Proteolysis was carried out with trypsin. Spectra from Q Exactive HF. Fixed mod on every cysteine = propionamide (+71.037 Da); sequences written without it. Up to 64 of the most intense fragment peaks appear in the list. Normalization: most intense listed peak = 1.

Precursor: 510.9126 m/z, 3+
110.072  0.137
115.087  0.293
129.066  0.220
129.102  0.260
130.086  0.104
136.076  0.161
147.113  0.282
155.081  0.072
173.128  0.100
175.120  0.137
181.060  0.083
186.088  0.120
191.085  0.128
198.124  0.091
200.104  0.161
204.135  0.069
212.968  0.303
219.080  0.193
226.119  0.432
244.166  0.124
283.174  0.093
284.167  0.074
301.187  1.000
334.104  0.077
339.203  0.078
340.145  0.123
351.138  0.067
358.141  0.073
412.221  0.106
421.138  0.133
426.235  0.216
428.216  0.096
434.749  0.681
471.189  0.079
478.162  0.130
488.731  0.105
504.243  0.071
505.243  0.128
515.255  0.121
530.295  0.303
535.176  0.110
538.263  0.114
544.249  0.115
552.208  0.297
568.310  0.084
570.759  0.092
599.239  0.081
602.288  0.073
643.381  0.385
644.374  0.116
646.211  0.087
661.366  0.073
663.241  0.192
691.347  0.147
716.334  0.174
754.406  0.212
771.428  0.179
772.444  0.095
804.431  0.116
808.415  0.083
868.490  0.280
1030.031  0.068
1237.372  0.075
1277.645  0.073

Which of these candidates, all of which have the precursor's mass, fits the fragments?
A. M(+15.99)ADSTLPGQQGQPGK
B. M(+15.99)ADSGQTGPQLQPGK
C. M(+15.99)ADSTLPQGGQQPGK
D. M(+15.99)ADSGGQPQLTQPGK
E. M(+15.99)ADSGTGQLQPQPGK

D

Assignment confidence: very high
Peak labels:
mz,ion
147.113,y1
204.135,y2
301.187,y3
530.295,y5
643.381,y6
771.428,y7
868.490,y8
434.749,y8^2
219.080,b2
334.104,b3
421.138,b4
478.162,b5
535.176,b6
663.241,b7
129.102,y1-H2O
130.086,y1-NH3
412.221,y4-NH3
754.406,y7-NH3
426.235,y8-NH3^2
155.081,b2-CH4SO
599.239,b7-CH4SO
646.211,b7-NH3
191.085,a2
505.243,precursor-NH3^3
186.088,int. GQ
198.124,int. QP-CO
226.119,int. QP
339.203,int. PQL
568.310,int. PQLTQ
Probably mixed in: QDLAQLM(+15.99)NSSGSHK (3+), giving b4 428.216, y5 515.255, y6 602.288, y7 716.334